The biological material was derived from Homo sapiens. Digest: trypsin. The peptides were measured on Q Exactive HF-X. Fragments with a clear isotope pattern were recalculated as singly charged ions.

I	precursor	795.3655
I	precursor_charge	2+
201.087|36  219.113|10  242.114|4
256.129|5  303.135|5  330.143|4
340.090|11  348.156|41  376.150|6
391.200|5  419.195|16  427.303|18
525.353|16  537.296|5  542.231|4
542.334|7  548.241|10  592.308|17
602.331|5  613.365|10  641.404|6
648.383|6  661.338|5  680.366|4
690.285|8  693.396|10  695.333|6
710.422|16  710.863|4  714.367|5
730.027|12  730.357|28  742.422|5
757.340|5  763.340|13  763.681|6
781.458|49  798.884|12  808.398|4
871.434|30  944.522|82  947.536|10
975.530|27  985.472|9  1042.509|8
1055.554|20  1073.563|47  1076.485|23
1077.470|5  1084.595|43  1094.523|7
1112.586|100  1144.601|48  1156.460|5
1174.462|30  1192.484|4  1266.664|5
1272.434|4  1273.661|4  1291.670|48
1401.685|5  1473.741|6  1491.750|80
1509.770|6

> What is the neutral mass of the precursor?
The value is 1588.716 Da, the product of (m/z − 1.00728) and 2.

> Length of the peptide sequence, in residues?
Its length is 13 residues.

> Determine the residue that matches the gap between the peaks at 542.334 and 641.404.
The observed gap, 99.070, agrees with the residue mass of valine (V), 99.068.

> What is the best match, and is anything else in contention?
  AEFAEYAS(ph)VDR(+6)NK(+4) 99%

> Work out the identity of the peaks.
ion	m/z
y3	427.303
y4	542.334
y5	641.404
y6	808.398
y8	1042.509
y11++	695.333
b2	201.087
b3	348.156
b4	419.195
b5	548.241
y6-H3PO4	710.422
y7-H3PO4	781.458
y8-H3PO4	944.522
y9-H3PO4	1073.563
y9-H3PO4++	537.296
y10-H3PO4	1144.601
y11-H3PO4	1291.670
y12-H3PO4++	710.863
b3-H2O	330.143
a4	391.200
internal-FA	219.113

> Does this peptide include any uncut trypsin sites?
Zero missed sites.

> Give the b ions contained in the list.
b2, b3, b4 and b5.

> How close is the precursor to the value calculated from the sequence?
Theoretical m/z = 795.3657, thus error = -0.2 ppm.

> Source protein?
Phosphoprotein associated with glycosphingolipid-enriched microdomains 1 (PAG1, Q9NWQ8), residues 222 to 234.